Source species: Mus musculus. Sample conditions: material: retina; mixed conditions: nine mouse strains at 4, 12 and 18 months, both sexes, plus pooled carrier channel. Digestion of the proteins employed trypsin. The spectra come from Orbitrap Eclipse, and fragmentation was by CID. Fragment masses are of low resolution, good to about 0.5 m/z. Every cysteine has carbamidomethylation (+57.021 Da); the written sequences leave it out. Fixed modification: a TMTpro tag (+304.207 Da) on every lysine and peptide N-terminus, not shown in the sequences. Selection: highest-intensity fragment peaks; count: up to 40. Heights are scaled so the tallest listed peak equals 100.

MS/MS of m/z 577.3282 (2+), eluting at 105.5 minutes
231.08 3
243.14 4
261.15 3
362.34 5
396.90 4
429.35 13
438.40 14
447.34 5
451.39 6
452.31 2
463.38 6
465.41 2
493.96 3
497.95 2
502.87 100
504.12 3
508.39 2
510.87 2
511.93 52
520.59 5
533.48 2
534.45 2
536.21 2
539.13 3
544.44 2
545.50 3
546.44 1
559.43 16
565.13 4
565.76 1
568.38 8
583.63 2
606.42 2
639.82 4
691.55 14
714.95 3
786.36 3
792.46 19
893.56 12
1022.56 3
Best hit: CLLTTEL
Estimated probability: 0.98
PTMs: only the fixed ones
Calculated mass: 1152.6385 Da
Bond coverage: 4 of 6
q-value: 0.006
Source protein: Band 4.1-like protein 5 (Epb41l5, Q8BGS1)
Residues: 725-731
Species: Mus musculus
Neutral mass: 1152.642 Da
Residues whose order the peaks leave open: C1-L3
Fragment matches:
y2-H2O: 243.14
y2: 261.15
y3: 362.34
y4: 463.38
precursor-H2O^2: 568.38
b3: 691.55
b4: 792.46
b5: 893.56
b6: 1022.56